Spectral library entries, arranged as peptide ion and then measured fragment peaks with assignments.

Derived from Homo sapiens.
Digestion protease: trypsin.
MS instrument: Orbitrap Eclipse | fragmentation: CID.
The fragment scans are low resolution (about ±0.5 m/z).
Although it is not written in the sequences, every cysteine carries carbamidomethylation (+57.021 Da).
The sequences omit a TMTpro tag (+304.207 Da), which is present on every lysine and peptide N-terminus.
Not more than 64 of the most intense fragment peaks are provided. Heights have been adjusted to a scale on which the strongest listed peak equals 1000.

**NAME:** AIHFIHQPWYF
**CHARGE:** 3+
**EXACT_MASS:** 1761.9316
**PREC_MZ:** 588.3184
233.13   83
261.15   59
262.10   70
284.11   24
313.83   58 <b_3 2+>
329.12   138 <y_2>
387.42   44
422.91   36
440.04   24
447.21   25
451.33   56
458.12   171
458.82   54
469.83   331
475.34   35
479.15   523 <b_9 3+>
485.26   50
489.33   83 <b_2>
492.08   33
494.52   111
498.42   34
503.40   32
505.80   151
506.95   268
512.47   110 <b_6 2+>
514.84   29
515.77   125
516.45   28
520.91   67
524.14   597
525.30   33
533.47   958 <b_10 3+>
534.51   34
553.45   218
562.38   36
571.01   22
573.19   59
574.53   48
576.50   315 <b_7 2+>
577.35   54
579.46   24
580.39   34
612.30   101 <y_4>
613.28   32 <y_4 13C>
625.08   39 <b_8 2+>
626.30   26
628.19   24
634.17   63
695.71   28
704.14   61
718.13   1000 <b_9 2+>
719.03   126
735.12   142
740.39   22 <y_5>
785.65   41
799.65   775 <b_10 2+>
800.48   151
829.65   31
844.58   46
856.54   21
914.55   279
915.59   521
916.62   134
1137.52   20 <y_8>
How sure: 0.99

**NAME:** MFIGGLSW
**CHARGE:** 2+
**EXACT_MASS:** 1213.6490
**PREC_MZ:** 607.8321
188.16   73
205.13   109 <y_1>
274.17   24 <y_2-H2O>
292.18   398 <y_2>
293.15   40
395.23   35
405.50   35
423.91   36
436.27   31 <b_1>
451.34   105
452.35   31
462.36   320 <y_4>
473.32   33
491.89   73
493.08   24
496.80   70
501.26   27 <y_5-H2O>
505.85   1000
507.12   63
508.30   34
510.32   35
516.47   34
519.26   110 <y_5>
521.42   37
534.10   25
535.34   28
542.15   28
542.96   25
544.04   27
550.42   25
557.66   27
558.49   27
563.25   46
564.36   27
565.18   33
570.01   27
572.13   57
573.12   23
576.05   23
579.12   36
580.30   35
583.39   78 <b_2>
584.30   23 <b_2 13C>
585.42   38
586.32   24
589.69   262
590.33   157
591.24   69
593.49   45
598.87   437 <precursor-H2O 2+>
599.97   26
632.37   62 <y_6>
686.08   51
696.39   152 <b_3>
697.30   34 <b_3 13C>
753.42   49 <b_4>
779.44   39 <y_7>
810.48   117 <b_5>
922.66   48
923.55   993 <b_6>
924.52   203 <b_6 13C>
992.58   63 <b_7-H2O>
1010.55   460 <b_7>
1011.59   97 <b_7 13C>
How sure: 0.99